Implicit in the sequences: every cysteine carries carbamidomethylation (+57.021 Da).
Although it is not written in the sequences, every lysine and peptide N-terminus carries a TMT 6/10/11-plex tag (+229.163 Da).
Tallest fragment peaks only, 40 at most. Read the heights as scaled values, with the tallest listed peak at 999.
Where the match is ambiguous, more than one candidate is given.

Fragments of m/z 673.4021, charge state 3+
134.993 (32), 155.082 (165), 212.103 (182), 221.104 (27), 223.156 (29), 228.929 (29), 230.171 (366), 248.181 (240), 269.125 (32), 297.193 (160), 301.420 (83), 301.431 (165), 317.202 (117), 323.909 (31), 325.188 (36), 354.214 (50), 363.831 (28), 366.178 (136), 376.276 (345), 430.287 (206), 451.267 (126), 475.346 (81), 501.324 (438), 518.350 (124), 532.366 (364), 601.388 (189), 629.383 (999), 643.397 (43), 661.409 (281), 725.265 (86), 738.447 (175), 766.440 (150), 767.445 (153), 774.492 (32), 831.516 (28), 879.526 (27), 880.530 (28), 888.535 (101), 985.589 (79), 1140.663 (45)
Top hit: SLAQHIPGPGGIEGVK (0.99)
PTMs: only the fixed ones | Chemical formula: C85[13C]8H154N22[15N]2O25 | Mass error: +5.9 ppm | Cleavages seen: 14 of 15 | Protein: Syntaxin-binding protein 5 (Stxbp5, Q8K400) | Measured neutral mass: 2017.184 Da | Order not fixed by the main ion series: P7-G8
Matched peaks:
* 629.38 = b4
* 501.32 = b3
* 230.17 = intact tag
* 532.37 = y3
* 376.28 = y1
* 661.41 = y4
* 430.29 = b2
* 601.39 = a4
* 212.10 = int GPG
* 738.45 = a5
* 155.08 = int PG
* 766.44 = b5
* 366.18 = int PGPGG
* 317.20 = b1
* 888.54 = y7
* 475.35 = y2
* 985.59 = y8
* 643.40 = y4-H2O
* 325.19 = int PGGI
* 269.13 = int GPGG
* 774.49 = y5
* 880.53 = b6 iso1
* 831.52 = y6
* 879.53 = b6

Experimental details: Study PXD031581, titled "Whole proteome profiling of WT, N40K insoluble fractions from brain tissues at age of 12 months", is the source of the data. The sample derives from Mus musculus. Protein cleavage by trypsin. Fragmentation: HCD; instrument: Q Exactive HF.